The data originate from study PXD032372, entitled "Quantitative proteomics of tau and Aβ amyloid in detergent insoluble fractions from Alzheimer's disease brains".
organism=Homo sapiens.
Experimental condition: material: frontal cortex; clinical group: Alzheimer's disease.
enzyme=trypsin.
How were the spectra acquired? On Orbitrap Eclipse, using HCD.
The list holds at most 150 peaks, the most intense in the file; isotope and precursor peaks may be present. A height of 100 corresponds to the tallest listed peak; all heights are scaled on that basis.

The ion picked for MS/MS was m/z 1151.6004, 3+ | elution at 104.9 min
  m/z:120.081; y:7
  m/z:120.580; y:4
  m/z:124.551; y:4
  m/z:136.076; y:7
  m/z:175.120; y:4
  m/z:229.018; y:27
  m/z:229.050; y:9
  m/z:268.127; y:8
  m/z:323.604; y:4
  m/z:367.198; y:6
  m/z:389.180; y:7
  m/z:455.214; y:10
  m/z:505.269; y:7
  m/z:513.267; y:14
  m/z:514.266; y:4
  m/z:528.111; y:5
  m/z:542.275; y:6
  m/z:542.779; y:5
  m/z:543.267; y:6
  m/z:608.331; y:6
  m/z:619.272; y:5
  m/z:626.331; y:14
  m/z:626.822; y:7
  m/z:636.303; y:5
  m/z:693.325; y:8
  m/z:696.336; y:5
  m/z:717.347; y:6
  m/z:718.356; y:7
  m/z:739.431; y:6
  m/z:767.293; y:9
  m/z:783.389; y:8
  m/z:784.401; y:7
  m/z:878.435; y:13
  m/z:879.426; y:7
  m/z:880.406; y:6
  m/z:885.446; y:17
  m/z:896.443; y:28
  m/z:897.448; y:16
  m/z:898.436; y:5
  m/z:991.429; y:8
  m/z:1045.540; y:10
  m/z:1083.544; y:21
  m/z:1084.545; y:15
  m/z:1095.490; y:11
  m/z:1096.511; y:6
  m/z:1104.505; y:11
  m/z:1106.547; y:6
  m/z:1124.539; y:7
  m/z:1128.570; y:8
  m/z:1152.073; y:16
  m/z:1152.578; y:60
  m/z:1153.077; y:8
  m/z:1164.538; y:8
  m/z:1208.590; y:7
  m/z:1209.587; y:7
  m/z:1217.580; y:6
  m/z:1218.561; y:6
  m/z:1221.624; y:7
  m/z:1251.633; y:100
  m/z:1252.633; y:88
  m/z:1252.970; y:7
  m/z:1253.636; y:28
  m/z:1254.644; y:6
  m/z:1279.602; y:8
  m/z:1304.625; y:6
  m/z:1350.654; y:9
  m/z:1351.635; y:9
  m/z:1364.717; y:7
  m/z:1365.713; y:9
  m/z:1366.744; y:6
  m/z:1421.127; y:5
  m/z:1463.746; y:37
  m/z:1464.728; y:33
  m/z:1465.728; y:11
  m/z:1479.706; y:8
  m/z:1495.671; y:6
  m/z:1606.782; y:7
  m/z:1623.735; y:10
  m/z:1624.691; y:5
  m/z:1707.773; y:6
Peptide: HGLSSVDSLPLDELPSTVQLLPAPTPAPDSTAAR [probable, 90%]
Modified residues: none
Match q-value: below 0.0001
From protein: Proline-rich transmembrane protein 3 (PRRT3, Q5FWE3)
Location: 921-954
Observed mass: 3451.779 Da
Order taken from the database: H1-D7, S8-L9, P10-D12, P15-L20, P22-A23, P24-T25, P26-A27, P28-D29, S30-A33
Peak assignments: 175.12 y1; 367.20 internal PAPT; 455.21 internal PLDE; 505.27 y5; 513.27 internal PSTVQ; 514.27 internal PSTVQ 13C; 542.28 y11++; 542.78 y11++ 13C; 626.33 y13++; 696.34 b7; 717.35 y7; 878.44 b9-H2O; 885.45 y9; 896.44 b9; 897.45 b9 13C; 1083.54 y11; 1084.55 y11 13C; 1221.62 b12; 1251.63 y13; 1252.63 y13 13C; 1253.64 y13 13C2; 1254.64 y13 13C3; 1350.65 b13; 1364.72 y14; 1365.71 y14 13C; 1463.75 b14